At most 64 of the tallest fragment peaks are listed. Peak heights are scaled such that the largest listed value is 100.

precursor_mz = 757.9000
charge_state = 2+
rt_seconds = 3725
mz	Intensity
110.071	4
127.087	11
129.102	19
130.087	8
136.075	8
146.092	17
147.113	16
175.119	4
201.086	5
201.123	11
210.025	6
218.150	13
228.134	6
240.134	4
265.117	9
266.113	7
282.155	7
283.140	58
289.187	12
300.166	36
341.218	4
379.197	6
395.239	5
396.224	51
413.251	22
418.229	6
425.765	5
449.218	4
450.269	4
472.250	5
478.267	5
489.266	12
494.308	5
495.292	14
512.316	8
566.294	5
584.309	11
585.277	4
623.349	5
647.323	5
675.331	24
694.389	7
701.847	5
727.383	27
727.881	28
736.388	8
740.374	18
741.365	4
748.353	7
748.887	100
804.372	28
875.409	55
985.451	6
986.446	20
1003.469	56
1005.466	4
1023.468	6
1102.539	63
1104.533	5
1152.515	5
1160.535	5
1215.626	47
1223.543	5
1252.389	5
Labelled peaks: 748.89 -> precursor-H2O++ | 1102.54 -> y11 | 283.14 -> b2-NH3 | 1003.47 -> y10 | 875.41 -> y9 | 396.22 -> b3-NH3 | 1215.63 -> y12 | 300.17 -> b2 | 804.37 -> y8 | 675.33 -> y7 | 413.25 -> b3 | 986.45 -> y10-NH3 | 129.10 -> y1-H2O | 147.11 -> y1 | 495.29 -> b4-NH3 | 218.15 -> y2 | 289.19 -> y3 | 489.27 -> y5 | 201.12 -> y2-NH3 | 130.09 -> y1-NH3 | 512.32 -> b4 | 694.39 -> b6-NH3 | 282.16 -> b2-H2O | 985.45 -> y10-H2O | 228.13 -> int. VQ | 418.23 -> y4 | 623.35 -> b5-NH3 | 395.24 -> b3-H2O | 201.09 -> int. AE | 494.31 -> b4-H2O | 341.22 -> int. IVQ
Matches:
* (+43.01)-QKIVQAEGEAEAAK: 55%
* QK(+43.01)IVQAEGEAEAAK: 40%
The fragments leave the site open.
Organism: Homo sapiens | Observed mass: 1513.785 Da

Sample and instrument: The origin of the sample is Homo sapiens. Experimental condition: material: glioblastoma cell line cells. Precursors were fragmented using HCD.